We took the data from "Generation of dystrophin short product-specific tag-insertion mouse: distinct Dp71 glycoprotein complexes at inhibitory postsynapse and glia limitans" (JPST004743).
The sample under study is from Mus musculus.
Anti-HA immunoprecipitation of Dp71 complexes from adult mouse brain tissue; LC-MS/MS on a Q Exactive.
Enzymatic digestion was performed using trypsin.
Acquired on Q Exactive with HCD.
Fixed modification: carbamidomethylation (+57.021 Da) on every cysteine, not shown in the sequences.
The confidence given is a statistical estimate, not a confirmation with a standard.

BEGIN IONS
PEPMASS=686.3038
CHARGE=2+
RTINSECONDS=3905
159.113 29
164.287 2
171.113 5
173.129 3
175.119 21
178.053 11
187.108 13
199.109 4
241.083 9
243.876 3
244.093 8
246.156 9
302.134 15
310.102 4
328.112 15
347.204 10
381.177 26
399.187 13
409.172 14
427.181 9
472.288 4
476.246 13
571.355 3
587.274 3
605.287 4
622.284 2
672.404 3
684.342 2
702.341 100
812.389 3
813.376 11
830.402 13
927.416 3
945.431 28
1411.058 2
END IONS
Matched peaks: 175.119 y1 +R, 246.156 y2 +A, 347.204 y3 +T, 476.246 y4 +E, 605.287 y5 +E, 702.341 y6 +P, 830.402 y7 +Q, 945.431 y8 +D, 241.083 b2 +[Gln->pyro-Glu]-QE, 328.112 b3 +S, 427.181 b4 +V, 587.274 y5-H2O, 812.389 y7-H2O, 813.376 y7-NH3, 927.416 y8-H2O, 622.284 y11-NH3 2+, 310.102 b3-H2O, 409.172 b4-H2O, 399.187 a4, 159.113 internal-SV-CO, 187.108 internal-SV, 244.093 internal-DQ, 302.134 internal-SVD
Best candidate: [Gln->pyro-Glu]-QESVDQPEETAR (99%)
Molecular formula: C55H86N16O25 | Theoretical neutral mass: 1370.5950 Da | Precursor mass error: -1.4 ppm | Matched intensity: 84% | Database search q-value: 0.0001 | Protein: Spectrin beta chain (Sptbn4, Q8VIE5) | Location: 2248-2259 | Species: Mus musculus | Observed mass: 1370.593 Da